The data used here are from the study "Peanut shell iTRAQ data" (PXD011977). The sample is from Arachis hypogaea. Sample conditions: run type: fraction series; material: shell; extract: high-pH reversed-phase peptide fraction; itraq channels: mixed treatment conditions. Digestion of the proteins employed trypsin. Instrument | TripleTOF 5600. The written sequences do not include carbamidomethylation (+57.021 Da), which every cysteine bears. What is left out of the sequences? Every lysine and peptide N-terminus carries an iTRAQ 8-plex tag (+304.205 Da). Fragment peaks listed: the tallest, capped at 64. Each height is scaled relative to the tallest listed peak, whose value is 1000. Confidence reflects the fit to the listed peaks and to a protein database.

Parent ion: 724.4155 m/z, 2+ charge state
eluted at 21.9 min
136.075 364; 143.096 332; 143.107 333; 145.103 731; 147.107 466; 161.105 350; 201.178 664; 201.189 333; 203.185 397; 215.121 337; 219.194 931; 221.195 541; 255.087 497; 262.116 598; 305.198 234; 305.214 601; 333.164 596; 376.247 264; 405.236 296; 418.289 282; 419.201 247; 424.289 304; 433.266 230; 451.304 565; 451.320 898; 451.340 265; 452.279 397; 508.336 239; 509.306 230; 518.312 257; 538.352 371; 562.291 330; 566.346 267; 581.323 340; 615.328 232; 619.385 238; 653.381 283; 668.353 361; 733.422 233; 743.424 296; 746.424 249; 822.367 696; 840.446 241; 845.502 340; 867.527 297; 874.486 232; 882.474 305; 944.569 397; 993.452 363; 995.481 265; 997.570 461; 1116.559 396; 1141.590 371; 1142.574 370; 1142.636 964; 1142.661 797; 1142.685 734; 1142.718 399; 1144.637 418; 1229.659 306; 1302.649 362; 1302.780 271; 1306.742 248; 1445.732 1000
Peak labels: whole tag at 305.214; a1 at 424.289; y1 at 451.320; b1 at 452.279; y2 at 566.346; b2 at 581.323; b3 at 668.353; b5 at 882.474
Ranking:
1) FESLTDK, 0.90
Formula: C51[13C]14H106N14[15N]2O20
Intensity explained: 13%
Cleavages seen: 5 of 6
Precursor neutral mass: 1446.816 Da
Order taken from the database: L4-T5